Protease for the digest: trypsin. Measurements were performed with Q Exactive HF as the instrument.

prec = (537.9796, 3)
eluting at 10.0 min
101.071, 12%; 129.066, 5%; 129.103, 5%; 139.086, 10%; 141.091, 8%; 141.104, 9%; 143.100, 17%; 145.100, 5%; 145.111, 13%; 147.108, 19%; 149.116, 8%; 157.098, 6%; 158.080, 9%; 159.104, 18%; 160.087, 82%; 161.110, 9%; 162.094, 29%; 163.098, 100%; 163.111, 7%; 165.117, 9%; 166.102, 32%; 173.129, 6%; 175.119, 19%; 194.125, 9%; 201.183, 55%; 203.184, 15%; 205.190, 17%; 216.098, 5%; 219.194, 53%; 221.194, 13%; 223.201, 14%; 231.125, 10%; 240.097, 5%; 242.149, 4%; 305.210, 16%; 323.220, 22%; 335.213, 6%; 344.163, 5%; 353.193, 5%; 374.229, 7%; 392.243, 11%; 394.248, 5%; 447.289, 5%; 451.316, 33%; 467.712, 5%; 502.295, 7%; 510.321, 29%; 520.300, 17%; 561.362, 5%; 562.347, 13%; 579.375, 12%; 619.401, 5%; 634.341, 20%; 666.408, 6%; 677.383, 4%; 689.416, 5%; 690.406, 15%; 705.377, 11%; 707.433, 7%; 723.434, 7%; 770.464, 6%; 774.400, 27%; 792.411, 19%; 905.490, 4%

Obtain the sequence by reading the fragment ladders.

The uncharged mass of the precursor at m/z 537.9796 (3+) is 1610.917 Da.

Beginning at water plus a proton (19.018), read the y ions from the C-terminus:
y1 451.316: +432.298 = K(+304.21)
y2 579.375: +128.059 = Q
y3 707.433: +128.058 = Q
From the last y ion up to MH+: 904.49 = a stretch of undetermined residues

The b ions, taken from the N-terminus, build up from a proton (1.007):
b1 392.243: +391.236 = S with the terminal +304.21
b2 520.300: +128.057 = Q
b3 634.341: +114.041 = N
b4 705.377: +71.036 = A
b5 792.411: +87.034 = S
b6 905.490: +113.079 = L/I
What is left from the last b ion to MH+ less water: 688.42 = a stretch of undetermined residues

This spectrum was matched to (+304.21)-SQNASIQQK(+304.21), which has a computed mass of 1610.920 Da. The ladders do not distinguish L from I.

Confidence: 0.99
Peak identities: imm(Q) = 101.07, cleaved tag = 305.21, b1 = 392.24, y1 = 451.32, b2-H2O = 502.30, b2 = 520.30, y2-H2O = 561.36, y2-NH3 = 562.35, y2 = 579.38, b3 = 634.34, a4 = 677.38, y3-NH3 = 690.41, b4 = 705.38, y3 = 707.43, b5-H2O = 774.40, b5 = 792.41, b6 = 905.49